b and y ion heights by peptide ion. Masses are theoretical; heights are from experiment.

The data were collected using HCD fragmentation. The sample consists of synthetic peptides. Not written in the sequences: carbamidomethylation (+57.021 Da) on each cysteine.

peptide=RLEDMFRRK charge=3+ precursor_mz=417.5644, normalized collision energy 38
(147.113, 26) [y1]
(270.192, 19) [b2]
(303.214, 7) [y2]
(303.695, 2) [y4²⁺]
(369.216, 22) [y5²⁺]
(399.235, 28) [b3]
(426.729, 5) [y6²⁺]
(474.740, 3) [b7²⁺]
(514.262, 100) [b4]
(547.792, 9) [y8²⁺]
(552.790, 3) [b8²⁺]
(645.302, 10) [b5]
(792.371, 5) [b6]

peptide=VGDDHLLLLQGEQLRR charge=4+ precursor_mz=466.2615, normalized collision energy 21
(157.097, 2) [b2]
(175.119, 1) [y1]
(262.609, 1) [b5²⁺]
(272.124, 1) [b3]
(286.685, 1) [y4²⁺]
(296.167, 1) [y7³⁺]
(319.151, 2) [b6²⁺]
(333.861, 2) [y8³⁺]
(351.206, 1) [y5²⁺]
(371.556, 1) [y9³⁺]
(375.693, 1) [b7²⁺]
(379.717, 4) [y6²⁺]
(387.151, 1) [b4]
(409.251, 1) [y10³⁺]
(432.235, 1) [b8²⁺]
(443.746, 11) [y7²⁺]
(446.945, 1) [y11³⁺]
(488.777, 1) [b9²⁺]
(492.632, 2) [y12³⁺]
(500.288, 10) [y8²⁺]
(524.210, 2) [b5]
(530.974, 4) [y13³⁺]
(552.806, 1) [b10²⁺]
(556.830, 10) [y9²⁺]
(563.309, 1) [b15³⁺]
(569.316, 15) [y14³⁺]
(572.363, 1) [y4]
(588.323, 100) [y15³⁺]
(613.372, 7) [y10²⁺]
(637.294, 1) [b6]
(669.914, 1) [y11²⁺]
(738.444, 1) [y12²⁺]
(750.378, 1) [b7]
(766.409, 1) [b14²⁺]
(795.957, 1) [y13²⁺]
(863.462, 2) [b8]
(976.546, 1) [b9]

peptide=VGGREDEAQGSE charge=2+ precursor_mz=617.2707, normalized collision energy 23
(148.060, 43) [y1]
(157.097, 2) [b2]
(214.119, 1) [b3]
(235.092, 40) [y2]
(292.114, 51) [y3]
(370.220, 2) [b4]
(372.170, 1) [b7²⁺]
(407.688, 4) [b8²⁺]
(420.173, 26) [y4]
(471.717, 32) [b9²⁺]
(491.210, 12) [y5]
(499.262, 3) [b5]
(500.228, 29) [b10²⁺]
(539.226, 2) [y10²⁺]
(543.744, 45) [b11²⁺]
(567.737, 4) [y11²⁺]
(614.289, 10) [b6]
(620.252, 3) [y6]
(735.279, 1) [y7]
(743.332, 24) [b7]
(814.369, 51) [b8]
(864.322, 1) [y8]
(942.428, 100) [b9]
(999.449, 38) [b10]
(1020.423, 1) [y9]
(1077.444, 3) [y10]
(1086.481, 12) [b11]
(1134.466, 3) [y11]

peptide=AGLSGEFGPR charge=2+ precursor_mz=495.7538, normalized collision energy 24
(129.066, 4) [b2]
(175.119, 1) [y1]
(242.150, 18) [b3]
(272.172, 3) [y2]
(303.156, 1) [y5²⁺]
(329.182, 7) [b4]
(329.193, 7) [y3]
(331.666, 1) [y6²⁺]
(375.182, 4) [y7²⁺]
(386.203, 2) [b5]
(431.725, 20) [y8²⁺]
(460.235, 5) [y9²⁺]
(476.262, 18) [y4]
(515.246, 3) [b6]
(605.304, 7) [y5]
(662.314, 51) [b7]
(662.326, 51) [y6]
(719.336, 1) [b8]
(749.358, 100) [y7]
(816.389, 1) [b9]
(862.442, 6) [y8]
(919.463, 5) [y9]

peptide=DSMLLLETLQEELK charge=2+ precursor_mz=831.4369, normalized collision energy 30
(147.113, 14) [y1]
(334.107, 72) [b3]
(389.239, 9) [y3]
(447.191, 69) [b4]
(518.282, 14) [y4]
(560.275, 27) [b5]
(646.341, 22) [y5]
(673.359, 8) [b6]
(759.425, 21) [y6]
(860.472, 45) [y7]
(989.515, 77) [y8]
(1102.599, 100) [y9]
(1215.683, 68) [y10]